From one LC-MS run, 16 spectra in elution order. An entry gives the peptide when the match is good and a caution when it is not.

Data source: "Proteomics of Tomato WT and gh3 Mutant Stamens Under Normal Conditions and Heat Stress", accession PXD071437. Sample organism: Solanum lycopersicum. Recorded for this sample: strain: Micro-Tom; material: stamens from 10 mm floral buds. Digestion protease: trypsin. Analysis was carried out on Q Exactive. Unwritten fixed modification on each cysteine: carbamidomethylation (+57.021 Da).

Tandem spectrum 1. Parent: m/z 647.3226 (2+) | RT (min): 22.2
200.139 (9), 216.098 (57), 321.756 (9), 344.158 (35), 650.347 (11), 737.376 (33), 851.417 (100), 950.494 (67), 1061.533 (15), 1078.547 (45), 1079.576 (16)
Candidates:
- SQQVNSTTVSSR, probability 90%
Interpreted peaks:
y(6)	650.347
y(7)	737.376
y(8)	851.417
y(9)	950.494
y(10)	1078.547
b(2)	216.098
b(3)	344.158
y(10)-NH3	1061.533

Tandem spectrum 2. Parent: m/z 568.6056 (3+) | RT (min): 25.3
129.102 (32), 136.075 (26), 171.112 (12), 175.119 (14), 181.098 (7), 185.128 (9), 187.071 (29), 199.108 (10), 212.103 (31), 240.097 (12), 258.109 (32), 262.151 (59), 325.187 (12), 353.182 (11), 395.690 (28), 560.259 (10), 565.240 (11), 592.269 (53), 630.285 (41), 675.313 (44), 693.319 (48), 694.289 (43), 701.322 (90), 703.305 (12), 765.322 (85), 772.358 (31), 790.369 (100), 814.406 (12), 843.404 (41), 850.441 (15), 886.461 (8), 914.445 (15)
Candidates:
- KVGM(ox)ADGPAAPTSGADSR, probability 90%
Interpreted peaks:
y(1)	175.119
y(2)	262.151
y(6)	592.269
y(7)	693.319
y(8)	790.369
y(8)++	395.690
b(7)	675.313
b(9)	843.404
b(10)	914.445
b(10)-CH4SO	850.441
PT-CO internal	171.112
PT-H2O internal	181.098
AD internal	187.071
PT internal	199.108

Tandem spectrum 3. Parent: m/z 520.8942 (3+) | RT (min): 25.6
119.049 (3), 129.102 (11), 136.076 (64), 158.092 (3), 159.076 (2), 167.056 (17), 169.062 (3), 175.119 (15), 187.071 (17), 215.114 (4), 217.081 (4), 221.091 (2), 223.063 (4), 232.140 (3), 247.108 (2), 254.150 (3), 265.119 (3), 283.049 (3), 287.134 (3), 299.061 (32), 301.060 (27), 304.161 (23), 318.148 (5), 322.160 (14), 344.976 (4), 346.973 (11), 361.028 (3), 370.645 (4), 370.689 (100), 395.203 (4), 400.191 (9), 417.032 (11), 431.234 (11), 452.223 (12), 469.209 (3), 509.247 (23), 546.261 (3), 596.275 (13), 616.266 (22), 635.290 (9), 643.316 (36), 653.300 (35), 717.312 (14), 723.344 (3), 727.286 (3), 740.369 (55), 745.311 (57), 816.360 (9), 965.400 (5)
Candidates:
- RNESEEYGSGGYGR, probability 99%
Interpreted peaks:
y(1)	175.119
y(2)	232.140
y(3)	395.203
y(4)	452.223
y(5)	509.247
y(6)	596.275
y(7)	653.300
y(8)	816.360
b(3)	400.191
b(5)	616.266
b(6)	745.311
b(8)	965.400
y(1)-NH3	158.092
y(2)-NH3	215.114
y(7)-H2O	635.290
y(7)-H2O++	318.148
b(4)-H2O	469.209
a(6)	717.312
ES internal	217.081
YG internal	221.091
imm(Y)	136.076

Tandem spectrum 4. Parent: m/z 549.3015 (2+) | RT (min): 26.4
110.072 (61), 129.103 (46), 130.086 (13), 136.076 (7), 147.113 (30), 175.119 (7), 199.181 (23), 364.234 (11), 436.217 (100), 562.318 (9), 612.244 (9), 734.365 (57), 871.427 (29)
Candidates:
- IIHGDGASSIK, probability 90%
Interpreted peaks:
y(1)	147.113
y(6)	562.318
y(8)	734.365
y(9)	871.427
y(9)++	436.217
b(3)	364.234
y(1)-H2O	129.103
y(1)-NH3	130.086
a(2)	199.181
imm(H)	110.072

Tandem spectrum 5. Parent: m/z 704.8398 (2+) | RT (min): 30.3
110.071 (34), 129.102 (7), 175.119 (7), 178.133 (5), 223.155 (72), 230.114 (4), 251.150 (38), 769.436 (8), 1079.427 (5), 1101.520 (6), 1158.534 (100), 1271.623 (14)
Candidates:
- HIGGCDATTALHR, probability 90%
Interpreted peaks:
y(1)	175.119
y(7)	769.436
y(10)	1101.520
y(11)	1158.534
y(12)	1271.623
b(2)	251.150
a(2)	223.155
imm(H)	110.071

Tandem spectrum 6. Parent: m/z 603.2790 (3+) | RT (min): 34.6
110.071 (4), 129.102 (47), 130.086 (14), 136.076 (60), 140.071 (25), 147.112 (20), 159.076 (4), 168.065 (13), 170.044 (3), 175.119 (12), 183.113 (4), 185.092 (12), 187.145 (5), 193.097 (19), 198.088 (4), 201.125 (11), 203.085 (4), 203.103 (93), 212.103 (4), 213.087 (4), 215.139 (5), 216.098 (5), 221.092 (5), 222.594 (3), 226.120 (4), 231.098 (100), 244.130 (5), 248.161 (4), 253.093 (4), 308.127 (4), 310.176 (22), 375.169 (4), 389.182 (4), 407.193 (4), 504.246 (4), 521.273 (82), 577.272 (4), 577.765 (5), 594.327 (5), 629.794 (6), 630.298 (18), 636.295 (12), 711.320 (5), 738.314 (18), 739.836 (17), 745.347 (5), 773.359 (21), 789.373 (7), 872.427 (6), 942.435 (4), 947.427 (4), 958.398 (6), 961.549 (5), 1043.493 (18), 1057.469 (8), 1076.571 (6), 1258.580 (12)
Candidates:
- TEVGYSQGNVHDPNYK, probability 99%
Interpreted peaks:
y(1)	147.112
y(2)	310.176
y(4)	521.273
y(5)	636.295
y(6)	773.359
y(7)	872.427
y(9)	1043.493
y(11)	1258.580
y(11)++	629.794
y(12)++	711.320
y(13)++	739.836
y(14)++	789.373
b(2)	231.098
y(1)-H2O	129.102
y(1)-NH3	130.086
y(3)-NH3	407.193
y(4)-NH3	504.246
y(10)-H2O++	577.272
b(2)-H2O	213.087
b(11)-H2O++	577.765
a(2)	203.103
GY-CO internal	193.097
SQ-H2O internal	198.088
PN internal	212.103
SQ internal	216.098
GY internal	221.092
HD internal	253.093
PNY internal	375.169
imm(H)	110.071
imm(Y)	136.076

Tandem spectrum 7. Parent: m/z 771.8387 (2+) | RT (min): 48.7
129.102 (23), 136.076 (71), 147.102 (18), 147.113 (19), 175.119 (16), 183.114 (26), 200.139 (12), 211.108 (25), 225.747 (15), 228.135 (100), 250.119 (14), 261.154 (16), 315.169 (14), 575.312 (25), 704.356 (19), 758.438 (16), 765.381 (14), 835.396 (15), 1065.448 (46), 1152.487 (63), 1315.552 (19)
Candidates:
- LNYSDDMESNLNK, probability 99%
Interpreted peaks:
y(1)	147.113
y(2)	261.154
y(5)	575.312
y(6)	704.356
y(7)	835.396
y(9)	1065.448
y(10)	1152.487
y(11)	1315.552
b(2)	228.135
y(1)-H2O	129.102
b(2)-NH3	211.108
a(2)	200.139
imm(Y)	136.076

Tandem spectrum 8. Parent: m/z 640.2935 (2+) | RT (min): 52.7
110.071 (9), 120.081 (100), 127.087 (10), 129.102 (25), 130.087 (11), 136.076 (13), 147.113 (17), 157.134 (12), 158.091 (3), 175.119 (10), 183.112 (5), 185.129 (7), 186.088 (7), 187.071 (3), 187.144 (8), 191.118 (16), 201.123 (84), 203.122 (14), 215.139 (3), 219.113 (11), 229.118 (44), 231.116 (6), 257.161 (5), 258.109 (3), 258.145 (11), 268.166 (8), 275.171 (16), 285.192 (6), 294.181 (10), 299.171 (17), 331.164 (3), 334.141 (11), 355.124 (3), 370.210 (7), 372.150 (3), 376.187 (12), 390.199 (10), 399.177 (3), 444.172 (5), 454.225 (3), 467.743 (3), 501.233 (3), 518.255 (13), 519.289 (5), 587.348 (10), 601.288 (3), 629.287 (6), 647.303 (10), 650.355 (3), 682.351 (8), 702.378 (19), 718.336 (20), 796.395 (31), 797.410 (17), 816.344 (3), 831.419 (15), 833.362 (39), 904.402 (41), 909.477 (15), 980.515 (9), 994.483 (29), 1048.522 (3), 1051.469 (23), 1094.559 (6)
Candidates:
- DLFADAEQDQK, probability 99%
Interpreted peaks:
y(1)	147.113
y(2)	275.171
y(3)	390.199
y(4)	518.255
y(5)	647.303
y(6)	718.336
y(7)	833.362
y(8)	904.402
y(9)	1051.469
b(2)	229.118
b(3)	376.187
y(1)-H2O	129.102
y(1)-NH3	130.087
y(2)-H2O	257.161
y(2)-NH3	258.145
y(4)-NH3	501.233
y(5)-H2O	629.287
y(7)-NH3	816.344
a(2)	201.123
AD internal	187.071
FA-CO internal	191.118
FA internal	219.113
EQ internal	258.109
FAD internal	334.141
QDQ internal	372.150
DAEQ internal	444.172
imm(F)	120.081

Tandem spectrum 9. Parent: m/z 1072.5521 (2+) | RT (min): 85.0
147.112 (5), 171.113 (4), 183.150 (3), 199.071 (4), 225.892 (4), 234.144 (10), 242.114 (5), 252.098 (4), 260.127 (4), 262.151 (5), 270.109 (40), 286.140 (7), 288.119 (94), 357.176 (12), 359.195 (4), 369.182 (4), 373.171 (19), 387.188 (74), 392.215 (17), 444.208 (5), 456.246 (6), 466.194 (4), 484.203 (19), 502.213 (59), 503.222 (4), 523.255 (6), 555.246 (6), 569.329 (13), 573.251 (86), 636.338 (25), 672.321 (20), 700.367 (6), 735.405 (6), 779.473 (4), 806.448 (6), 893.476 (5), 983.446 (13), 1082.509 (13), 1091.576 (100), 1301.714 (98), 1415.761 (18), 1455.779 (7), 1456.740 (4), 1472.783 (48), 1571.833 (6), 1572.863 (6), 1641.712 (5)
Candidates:
- (ac)-SSAVDAVGNPIPTSAVLMSASK, probability 99%
Interpreted peaks:
y(1)	147.112
y(2)	234.144
y(4)	392.215
y(5)	523.255
y(6)	636.338
y(7)	735.405
y(8)	806.448
y(9)	893.476
y(11)	1091.576
y(13)	1301.714
y(14)	1415.761
y(15)	1472.783
y(16)	1571.833
b(3)	288.119
b(4)	387.188
b(5)	502.213
b(6)	573.251
b(7)	672.321
b(2)-H2O	199.071
b(3)-H2O	270.109
b(4)-H2O	369.182
b(5)-H2O	484.203
b(6)-H2O	555.246
a(3)	260.127
a(4)	359.195
AV internal	171.113
AVD internal	286.140
AVDA internal	357.176
SAVD internal	373.171
PTSAV internal	456.246
PTSAVL internal	569.329

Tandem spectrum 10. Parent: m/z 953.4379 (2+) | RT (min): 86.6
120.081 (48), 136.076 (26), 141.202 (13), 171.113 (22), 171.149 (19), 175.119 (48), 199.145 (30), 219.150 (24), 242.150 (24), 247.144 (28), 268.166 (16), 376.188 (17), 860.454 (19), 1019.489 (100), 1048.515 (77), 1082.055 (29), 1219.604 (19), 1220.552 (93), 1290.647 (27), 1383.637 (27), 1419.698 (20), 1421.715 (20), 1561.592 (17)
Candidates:
- FVEFYGDGMGELSLADR, probability 90%
Interpreted peaks:
y(1)	175.119
y(8)	860.454
y(10)	1048.515
y(12)	1220.552
y(13)	1383.637
b(2)	247.144
b(3)	376.188
a(2)	219.150
imm(F)	120.081
imm(Y)	136.076

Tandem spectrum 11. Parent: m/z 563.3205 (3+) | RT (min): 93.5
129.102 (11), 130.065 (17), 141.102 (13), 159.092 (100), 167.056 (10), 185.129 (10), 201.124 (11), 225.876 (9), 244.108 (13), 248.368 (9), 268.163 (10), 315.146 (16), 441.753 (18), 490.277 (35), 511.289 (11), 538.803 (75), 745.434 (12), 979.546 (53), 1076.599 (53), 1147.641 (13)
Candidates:
- IGWAIAPPHLTWGIR, probability 90%
Interpreted peaks:
y(6)	745.434
y(7)++	441.753
y(8)	979.546
y(8)++	490.277
y(9)	1076.599
y(9)++	538.803
y(10)	1147.641
AI internal	185.129
GW internal	244.108
GWA internal	315.146
imm(W)	159.092

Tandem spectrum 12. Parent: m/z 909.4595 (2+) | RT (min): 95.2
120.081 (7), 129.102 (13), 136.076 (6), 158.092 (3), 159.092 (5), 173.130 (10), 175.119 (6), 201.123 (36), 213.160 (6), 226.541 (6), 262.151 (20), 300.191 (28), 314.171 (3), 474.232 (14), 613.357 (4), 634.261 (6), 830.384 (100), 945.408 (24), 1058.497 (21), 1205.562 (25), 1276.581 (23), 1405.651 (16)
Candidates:
- SIVIEAFLDPVCPDSR, probability 99%
Interpreted peaks:
y(1)	175.119
y(2)	262.151
y(4)	474.232
y(5)	634.261
y(7)	830.384
y(8)	945.408
y(9)	1058.497
y(10)	1205.562
y(12)	1405.651
b(2)	201.123
b(3)	300.191
b(6)	613.357
y(1)-NH3	158.092
a(2)	173.130
IV internal	213.160
IEA internal	314.171
imm(F)	120.081

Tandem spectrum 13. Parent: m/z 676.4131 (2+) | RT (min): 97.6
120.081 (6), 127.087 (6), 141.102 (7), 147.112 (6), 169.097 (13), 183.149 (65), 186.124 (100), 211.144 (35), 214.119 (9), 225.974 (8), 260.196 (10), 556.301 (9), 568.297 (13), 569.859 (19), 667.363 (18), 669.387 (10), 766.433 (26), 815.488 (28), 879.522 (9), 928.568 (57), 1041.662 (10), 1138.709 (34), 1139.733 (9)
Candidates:
- NVPLLEDVVILK, probability 99%
Interpreted peaks:
y(1)	147.112
y(2)	260.196
y(7)	815.488
y(8)	928.568
y(9)	1041.662
y(10)	1138.709
y(10)++	569.859
b(2)	214.119
a(2)	186.124
PL-CO internal	183.149
PL internal	211.144
PLLED internal	568.297
PLLEDV internal	667.363

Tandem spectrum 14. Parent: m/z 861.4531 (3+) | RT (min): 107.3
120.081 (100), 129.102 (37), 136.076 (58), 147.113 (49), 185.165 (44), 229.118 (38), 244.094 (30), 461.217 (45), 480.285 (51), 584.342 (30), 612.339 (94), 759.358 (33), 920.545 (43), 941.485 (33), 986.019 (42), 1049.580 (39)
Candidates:
- QDLGVVPPNSTVYYEVELVSFVK, probability 90%
Interpreted peaks:
y(1)	147.113
y(4)	480.285
y(8)	920.545
y(9)	1049.580
y(17)++	986.019
b(2)	244.094
b(6)	612.339
y(1)-H2O	129.102
a(6)	584.342
DL internal	229.118
imm(F)	120.081
imm(Y)	136.076

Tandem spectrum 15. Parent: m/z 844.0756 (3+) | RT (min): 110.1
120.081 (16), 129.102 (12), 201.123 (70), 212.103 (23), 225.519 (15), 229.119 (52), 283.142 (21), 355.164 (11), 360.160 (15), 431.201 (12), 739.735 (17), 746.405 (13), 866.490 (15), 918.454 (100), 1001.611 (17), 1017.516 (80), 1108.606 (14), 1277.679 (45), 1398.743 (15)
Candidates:
- DLMAASWDELPNAVVGDAENALTK, probability 90%
Interpreted peaks:
y(7)	746.405
y(9)	918.454
y(10)	1017.516
y(14)	1398.743
b(2)	229.119
b(3)	360.160
b(4)	431.201
y(1)-H2O	129.102
a(2)	201.123
PN internal	212.103
PNA internal	283.142

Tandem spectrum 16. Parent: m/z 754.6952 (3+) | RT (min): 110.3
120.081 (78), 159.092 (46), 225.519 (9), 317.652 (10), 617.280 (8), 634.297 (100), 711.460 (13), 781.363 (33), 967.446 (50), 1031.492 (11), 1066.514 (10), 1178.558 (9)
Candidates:
- IPFIMDTGSSFVWFPCTTR, probability 60%
Interpreted peaks:
y(5)	634.297
y(5)++	317.652
y(6)	781.363
y(7)	967.446
y(8)	1066.514
b(10)-H2O	1031.492
b(11)-H2O	1178.558
imm(F)	120.081
imm(W)	159.092